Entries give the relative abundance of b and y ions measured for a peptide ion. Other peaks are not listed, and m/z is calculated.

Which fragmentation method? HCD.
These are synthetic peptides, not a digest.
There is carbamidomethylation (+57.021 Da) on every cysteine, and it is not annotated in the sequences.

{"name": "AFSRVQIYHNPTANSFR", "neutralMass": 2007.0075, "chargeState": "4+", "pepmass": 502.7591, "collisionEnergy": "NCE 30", "msms": [[175.119, 110, "y1+"], [219.113, 140, "b2+"], [231.627, 10, "b4++"], [322.187, 70, "y2+"], [345.190, 20, "b6++"], [396.704, 190, "y7++"], [406.212, 20, "b10+++"], [409.219, 180, "y3+"], [453.725, 40, "y8++"], [462.246, 20, "b4+"], [522.255, 80, "y9++"], [523.262, 320, "y4+"], [551.793, 70, "b9++"], [561.314, 20, "b5+"], [568.297, 30, "y14+++"], [594.299, 380, "y5+"], [597.308, 999, "y15+++"], [603.786, 30, "y10++"], [608.815, 250, "b10++"], [646.331, 410, "y16+++"], [657.341, 20, "b11++"], [660.328, 40, "y11++"], [689.373, 40, "b6+"], [695.347, 90, "y6+"], [707.865, 60, "b12++"], [743.383, 40, "b13++"], [792.400, 579, "y7+"], [802.457, 20, "b7+"], [906.443, 140, "y8+"], [965.520, 40, "b8+"], [1043.502, 20, "y9+"]]}

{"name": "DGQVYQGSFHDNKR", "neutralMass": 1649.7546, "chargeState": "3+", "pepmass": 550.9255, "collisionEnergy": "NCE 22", "msms": [[173.056, 60, "b2+"], [301.114, 270, "b3+"], [400.183, 100, "b4+"], [452.225, 10, "y7++"], [480.736, 120, "y8++"], [544.765, 160, "y9++"], [563.246, 20, "b5+"], [626.297, 999, "y10++"], [675.831, 769, "y11++"], [739.860, 50, "y12++"]]}

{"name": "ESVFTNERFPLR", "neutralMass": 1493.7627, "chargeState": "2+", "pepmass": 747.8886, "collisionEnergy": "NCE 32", "msms": [[175.119, 999, "y1+"], [217.082, 290, "b2+"], [288.203, 30, "y2+"], [316.150, 220, "b3+"], [385.256, 340, "y3+"], [409.238, 40, "y6++"], [463.219, 40, "b4+"], [466.259, 40, "y7++"], [516.783, 60, "y8++"], [532.324, 310, "y4+"], [564.266, 30, "b5+"], [590.317, 120, "y9++"], [639.851, 80, "y10++"], [678.309, 10, "b6+"], [683.367, 709, "y11++"], [688.425, 150, "y5+"], [807.352, 30, "b7+"], [931.511, 30, "y7+"], [963.453, 140, "b8+"], [1032.558, 40, "y8+"], [1110.521, 90, "b9+"], [1179.627, 40, "y9+"], [1320.658, 300, "b11+"]]}

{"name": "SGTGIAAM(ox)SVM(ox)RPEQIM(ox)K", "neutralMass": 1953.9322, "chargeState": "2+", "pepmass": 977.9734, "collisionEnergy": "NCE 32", "msms": [[147.113, 190, "y1+"], [294.148, 999, "y2+"], [303.130, 666, "b4+"], [407.232, 285, "y3+"], [416.214, 523, "b5+"], [487.251, 428, "b6+"], [535.291, 190, "y4+"], [558.288, 285, "b7+"], [705.324, 143, "b8+"], [734.852, 190, "y12++"], [761.386, 238, "y6+"], [770.370, 380, "y13++"], [774.861, 238, "b15++"], [855.423, 143, "y15++"], [917.487, 285, "y7+"], [1064.523, 190, "y8+"], [1194.561, 285, "b12+"], [1250.623, 523, "y10+"], [1397.659, 285, "y11+"], [1420.656, 285, "b14+"], [1468.696, 190, "y12+"], [1539.733, 428, "y13+"], [1548.714, 143, "b15+"], [1661.799, 190, "b16+"]]}

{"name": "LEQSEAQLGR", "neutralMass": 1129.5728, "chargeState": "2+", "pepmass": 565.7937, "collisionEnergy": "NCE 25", "msms": [[175.119, 60, "y1+"], [232.140, 447, "y2+"], [243.134, 999, "b2+"], [345.224, 358, "y3+"], [371.193, 388, "b3+"], [380.701, 30, "y7++"], [444.730, 939, "y8++"], [458.225, 104, "b4+"], [473.283, 328, "y4+"], [544.320, 745, "y5+"], [587.267, 89, "b5+"], [658.304, 45, "b6+"], [673.363, 343, "y6+"], [760.395, 954, "y7+"], [786.363, 30, "b7+"], [888.453, 879, "y8+"], [899.447, 45, "b8+"], [1017.496, 119, "y9+"]]}

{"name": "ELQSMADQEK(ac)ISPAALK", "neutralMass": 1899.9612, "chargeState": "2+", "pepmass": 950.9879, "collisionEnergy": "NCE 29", "msms": [[147.113, 120, "y1+"], [243.134, 90, "b2+"], [260.197, 160, "y2+"], [331.234, 140, "y3+"], [371.193, 140, "b3+"], [402.271, 20, "y4+"], [458.225, 80, "b4+"], [499.324, 729, "y5+"], [586.356, 999, "y6+"], [589.265, 20, "b5+"], [660.302, 30, "b6+"], [699.440, 310, "y7+"], [775.329, 30, "b7+"], [829.925, 20, "y15++"], [869.545, 250, "y8+"], [903.388, 20, "b8+"], [998.588, 260, "y9+"], [1032.430, 20, "b9+"], [1126.647, 230, "y10+"], [1241.674, 500, "y11+"], [1312.711, 669, "y12+"], [1315.620, 30, "b11+"], [1443.751, 200, "y13+"], [1530.783, 290, "y14+"]]}

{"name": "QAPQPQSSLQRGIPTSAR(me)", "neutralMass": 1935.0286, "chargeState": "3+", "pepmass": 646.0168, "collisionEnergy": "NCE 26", "msms": [[200.103, 80, "b2+"], [273.156, 10, "y5++"], [297.156, 50, "b3+"], [425.214, 10, "b4+"], [545.304, 50, "y5+"], [600.346, 30, "y11++"], [643.862, 60, "y12++"], [707.892, 20, "y13++"], [756.418, 999, "y14++"], [820.447, 50, "y15++"], [838.939, 10, "b16++"], [868.974, 699, "y16++"], [904.492, 20, "y17++"]]}